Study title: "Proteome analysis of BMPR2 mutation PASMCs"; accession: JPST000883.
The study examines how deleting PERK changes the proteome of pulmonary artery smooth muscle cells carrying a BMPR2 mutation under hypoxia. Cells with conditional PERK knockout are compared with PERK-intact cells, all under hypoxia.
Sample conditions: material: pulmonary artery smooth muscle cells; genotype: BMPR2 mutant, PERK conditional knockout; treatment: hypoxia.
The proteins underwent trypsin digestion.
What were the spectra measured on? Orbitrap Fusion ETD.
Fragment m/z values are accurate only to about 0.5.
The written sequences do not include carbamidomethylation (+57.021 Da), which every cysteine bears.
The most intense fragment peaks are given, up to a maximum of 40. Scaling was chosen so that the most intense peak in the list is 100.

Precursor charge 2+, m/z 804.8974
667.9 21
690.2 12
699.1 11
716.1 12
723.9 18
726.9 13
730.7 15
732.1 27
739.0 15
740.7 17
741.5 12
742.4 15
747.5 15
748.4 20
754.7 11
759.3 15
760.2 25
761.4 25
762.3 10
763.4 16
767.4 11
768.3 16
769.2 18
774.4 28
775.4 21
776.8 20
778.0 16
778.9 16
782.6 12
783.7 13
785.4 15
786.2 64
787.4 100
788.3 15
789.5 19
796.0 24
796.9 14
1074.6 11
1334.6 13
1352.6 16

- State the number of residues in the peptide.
  The peptide is 13 residues long.

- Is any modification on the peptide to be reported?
  Nope.

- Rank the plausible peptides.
  KQYDSFTYKTEAK - 0.98

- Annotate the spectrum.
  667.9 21 ?
690.2 12 ?
699.1 11 ?
716.1 12 ?
723.9 18 ?
726.9 13 ?
730.7 15 ?
732.1 27 ?
739.0 15 ?
740.7 17 ?
741.5 12 ?
742.4 15 ?
747.5 15 ?
748.4 20 ?
754.7 11 ?
759.3 15 ?
760.2 25 ?
761.4 25 ?
762.3 10 ?
763.4 16 ?
767.4 11 ?
768.3 16 ?
769.2 18 b6
774.4 28 ?
775.4 21 ?
776.8 20 ?
778.0 16 ?
778.9 16 ?
782.6 12 ?
783.7 13 ?
785.4 15 ?
786.2 64 ?
787.4 100 ?
788.3 15 ?
789.5 19 ?
796.0 24 precursor-H2O^2
796.9 14 ?
1074.6 11 y9
1334.6 13 y11-H2O
1352.6 16 y11

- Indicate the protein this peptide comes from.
  Transmembrane emp24 domain-containing protein 3 (Tmed3, Q78IS1), residues 87 to 99.

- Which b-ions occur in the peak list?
  b6.

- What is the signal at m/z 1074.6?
  mz=1074.6; ion=y9; description=the last 9 residues (SFTYKTEAK), charge 1+